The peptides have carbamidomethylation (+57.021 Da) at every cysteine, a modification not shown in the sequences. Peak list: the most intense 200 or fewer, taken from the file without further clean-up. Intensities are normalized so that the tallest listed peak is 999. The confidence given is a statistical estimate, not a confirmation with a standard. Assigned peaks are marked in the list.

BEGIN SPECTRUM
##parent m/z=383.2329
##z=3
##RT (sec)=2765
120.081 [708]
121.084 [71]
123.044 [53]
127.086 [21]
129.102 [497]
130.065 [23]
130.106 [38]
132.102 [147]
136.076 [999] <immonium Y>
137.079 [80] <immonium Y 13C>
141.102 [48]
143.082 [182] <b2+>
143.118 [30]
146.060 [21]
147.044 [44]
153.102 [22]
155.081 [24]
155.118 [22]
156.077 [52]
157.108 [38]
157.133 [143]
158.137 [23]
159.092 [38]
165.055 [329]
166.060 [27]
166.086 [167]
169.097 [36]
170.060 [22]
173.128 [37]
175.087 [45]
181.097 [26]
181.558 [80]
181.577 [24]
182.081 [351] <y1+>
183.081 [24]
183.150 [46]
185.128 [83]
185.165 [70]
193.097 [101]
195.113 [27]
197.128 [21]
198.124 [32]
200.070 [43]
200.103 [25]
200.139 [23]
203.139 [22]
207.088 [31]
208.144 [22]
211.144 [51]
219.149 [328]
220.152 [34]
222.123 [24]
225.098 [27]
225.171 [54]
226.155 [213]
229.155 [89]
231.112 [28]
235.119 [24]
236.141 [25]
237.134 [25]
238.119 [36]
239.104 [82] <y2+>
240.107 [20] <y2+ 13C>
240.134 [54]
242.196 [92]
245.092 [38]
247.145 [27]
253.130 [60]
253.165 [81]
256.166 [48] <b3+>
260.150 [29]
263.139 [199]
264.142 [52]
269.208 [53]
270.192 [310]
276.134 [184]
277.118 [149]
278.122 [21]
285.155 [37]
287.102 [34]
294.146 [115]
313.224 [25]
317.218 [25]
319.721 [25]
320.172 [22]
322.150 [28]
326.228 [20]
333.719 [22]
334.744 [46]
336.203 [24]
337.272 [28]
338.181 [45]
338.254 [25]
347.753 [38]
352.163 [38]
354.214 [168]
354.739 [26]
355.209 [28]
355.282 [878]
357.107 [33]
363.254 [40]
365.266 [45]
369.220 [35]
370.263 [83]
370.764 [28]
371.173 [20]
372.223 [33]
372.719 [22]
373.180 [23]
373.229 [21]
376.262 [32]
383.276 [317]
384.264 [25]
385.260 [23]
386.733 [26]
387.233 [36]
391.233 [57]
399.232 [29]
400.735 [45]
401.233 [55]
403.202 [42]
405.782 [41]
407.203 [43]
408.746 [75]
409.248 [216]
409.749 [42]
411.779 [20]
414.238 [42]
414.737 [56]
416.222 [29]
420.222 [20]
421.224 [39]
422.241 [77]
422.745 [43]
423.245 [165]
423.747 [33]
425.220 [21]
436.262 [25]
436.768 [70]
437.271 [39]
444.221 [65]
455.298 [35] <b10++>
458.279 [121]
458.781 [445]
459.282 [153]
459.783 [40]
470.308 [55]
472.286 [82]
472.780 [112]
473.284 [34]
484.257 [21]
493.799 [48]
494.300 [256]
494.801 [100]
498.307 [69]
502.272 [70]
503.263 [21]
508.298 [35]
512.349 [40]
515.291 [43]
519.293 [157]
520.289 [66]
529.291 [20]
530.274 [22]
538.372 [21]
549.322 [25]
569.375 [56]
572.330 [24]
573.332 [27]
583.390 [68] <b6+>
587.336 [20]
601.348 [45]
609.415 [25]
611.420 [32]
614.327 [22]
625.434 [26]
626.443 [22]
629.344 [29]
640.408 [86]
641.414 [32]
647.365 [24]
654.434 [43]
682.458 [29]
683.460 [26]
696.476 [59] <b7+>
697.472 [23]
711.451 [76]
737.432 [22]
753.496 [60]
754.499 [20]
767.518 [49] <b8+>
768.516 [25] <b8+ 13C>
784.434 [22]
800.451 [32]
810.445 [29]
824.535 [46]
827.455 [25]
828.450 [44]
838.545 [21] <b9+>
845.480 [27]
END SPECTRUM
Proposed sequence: AALKKALAAAGY
Certainty: 99%
Chemical formula: C53H90N14O14; Monoisotopic mass: 1146.6761 Da; Precursor mass error: +0.7 ppm; Matched intensity: 14%; Backbone bonds with an ion: 8 of 11; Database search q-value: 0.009; Observed mass: 1146.677 Da

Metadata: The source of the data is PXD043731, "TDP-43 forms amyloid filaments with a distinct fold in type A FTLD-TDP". Species: Homo sapiens. Peptides were produced with chymotrypsin as the protease. Instrument: Orbitrap Eclipse (fragmentation by HCD).